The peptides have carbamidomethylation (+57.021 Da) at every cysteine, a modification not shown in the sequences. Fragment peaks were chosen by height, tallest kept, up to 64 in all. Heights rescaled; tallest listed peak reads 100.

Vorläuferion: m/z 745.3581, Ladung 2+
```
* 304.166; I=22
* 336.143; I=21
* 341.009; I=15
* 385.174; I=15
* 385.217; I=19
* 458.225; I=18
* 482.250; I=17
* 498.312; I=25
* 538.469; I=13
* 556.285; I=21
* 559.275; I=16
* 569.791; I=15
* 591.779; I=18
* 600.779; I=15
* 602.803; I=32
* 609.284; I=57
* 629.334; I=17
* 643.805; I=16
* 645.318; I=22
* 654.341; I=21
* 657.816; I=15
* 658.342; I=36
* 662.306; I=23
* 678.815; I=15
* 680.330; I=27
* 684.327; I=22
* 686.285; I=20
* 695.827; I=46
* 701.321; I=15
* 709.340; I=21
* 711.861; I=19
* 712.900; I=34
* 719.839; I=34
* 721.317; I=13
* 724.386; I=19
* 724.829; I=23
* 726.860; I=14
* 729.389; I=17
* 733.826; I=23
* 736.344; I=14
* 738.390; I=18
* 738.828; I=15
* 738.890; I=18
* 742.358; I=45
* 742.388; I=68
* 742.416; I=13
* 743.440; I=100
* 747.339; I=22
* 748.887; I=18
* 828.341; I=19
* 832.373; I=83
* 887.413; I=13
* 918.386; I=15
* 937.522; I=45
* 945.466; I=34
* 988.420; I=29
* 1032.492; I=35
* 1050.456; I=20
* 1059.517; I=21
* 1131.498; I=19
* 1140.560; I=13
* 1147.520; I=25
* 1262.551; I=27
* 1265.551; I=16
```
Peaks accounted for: y(8) = 832.373, y(9) +I = 945.466, y(10) +S = 1032.492, y(11) +D = 1147.520, y(12) +D = 1262.551, y(13) 2+ +K = 695.827, b(4) = 458.225, b(6) +SI = 658.342, b(9) +GGD = 887.413
Peptide call: VKDDSIGGDAVEER
Estimated confidence: confident
PTMs: none
Monoisotopic mass: 1488.7056 Da
Mass error: -2.7 ppm
Matched intensity: 20%
Bonds covered: 7 of 13
Measured neutral mass: 1488.702 Da
Order not fixed by the main ion series: G7-D9, A10-R14

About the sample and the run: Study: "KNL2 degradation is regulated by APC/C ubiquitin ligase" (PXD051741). Organism(s): Arabidopsis thaliana. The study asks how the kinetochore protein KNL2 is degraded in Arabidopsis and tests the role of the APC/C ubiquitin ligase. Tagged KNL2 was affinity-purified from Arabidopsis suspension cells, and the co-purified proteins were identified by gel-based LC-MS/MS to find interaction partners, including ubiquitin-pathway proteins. The sample: extract: IgG bead affinity purification, in-gel tryptic digest. Peptides were produced with trypsin as the protease. MS used: maXis.